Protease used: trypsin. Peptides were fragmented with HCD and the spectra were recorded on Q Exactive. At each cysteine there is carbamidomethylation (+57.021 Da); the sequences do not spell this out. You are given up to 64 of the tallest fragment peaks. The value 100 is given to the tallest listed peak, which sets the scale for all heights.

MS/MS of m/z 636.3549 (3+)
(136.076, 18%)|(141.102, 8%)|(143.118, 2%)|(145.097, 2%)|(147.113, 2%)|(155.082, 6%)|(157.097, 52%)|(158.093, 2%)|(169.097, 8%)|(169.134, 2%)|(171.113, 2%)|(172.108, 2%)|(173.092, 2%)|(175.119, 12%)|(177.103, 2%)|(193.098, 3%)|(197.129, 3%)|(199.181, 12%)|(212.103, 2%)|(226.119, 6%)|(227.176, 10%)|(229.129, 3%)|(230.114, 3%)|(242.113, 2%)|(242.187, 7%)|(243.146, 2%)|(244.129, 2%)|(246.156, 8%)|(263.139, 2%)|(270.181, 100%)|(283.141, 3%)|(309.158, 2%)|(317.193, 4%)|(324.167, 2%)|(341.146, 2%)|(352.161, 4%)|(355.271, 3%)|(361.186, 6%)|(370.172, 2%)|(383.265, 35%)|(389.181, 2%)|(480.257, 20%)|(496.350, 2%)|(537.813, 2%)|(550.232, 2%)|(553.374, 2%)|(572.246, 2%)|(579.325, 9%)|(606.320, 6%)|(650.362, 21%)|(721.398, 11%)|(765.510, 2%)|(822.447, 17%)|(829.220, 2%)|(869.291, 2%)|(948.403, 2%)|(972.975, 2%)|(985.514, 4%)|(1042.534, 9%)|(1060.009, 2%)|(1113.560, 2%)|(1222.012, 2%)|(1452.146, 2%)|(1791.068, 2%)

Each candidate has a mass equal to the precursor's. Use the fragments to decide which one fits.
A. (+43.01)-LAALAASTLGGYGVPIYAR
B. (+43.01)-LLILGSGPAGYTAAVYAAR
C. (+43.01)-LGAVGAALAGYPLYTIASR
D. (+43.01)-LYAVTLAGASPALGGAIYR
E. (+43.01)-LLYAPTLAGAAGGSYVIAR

Choice B, (+43.01)-LLILGSGPAGYTAAVYAAR. Compare the matched b and y ions: 3 for A, 16 for B, 3 for C, 3 for D and 5 for E.

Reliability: 90%
Peak annotations:
Imm-Y: 136.076
internal PA-CO: 141.102
internal LG-CO: 143.118
internal TA-CO: 145.097
internal GP: 155.082
b1: 157.097
y1-NH3: 158.093
internal PA: 169.097
internal LG: 171.113
internal TA: 173.092
y1: 175.119
internal LI-CO: 199.181
internal GPA: 226.119
internal LI: 227.176
y2-NH3: 229.129
internal SGP: 242.113
a2: 242.187
internal TAA: 244.129
y2: 246.156
internal VY: 263.139
b2: 270.181
internal GPAG: 283.141
y3: 317.193
a3: 355.271
b3: 383.265
internal PAGY: 389.181
y4: 480.257
b4: 496.350
b5: 553.374
y5: 579.325
y6: 650.362
y7: 721.398
y8: 822.447
y9: 985.514
y10: 1042.534
y11: 1113.560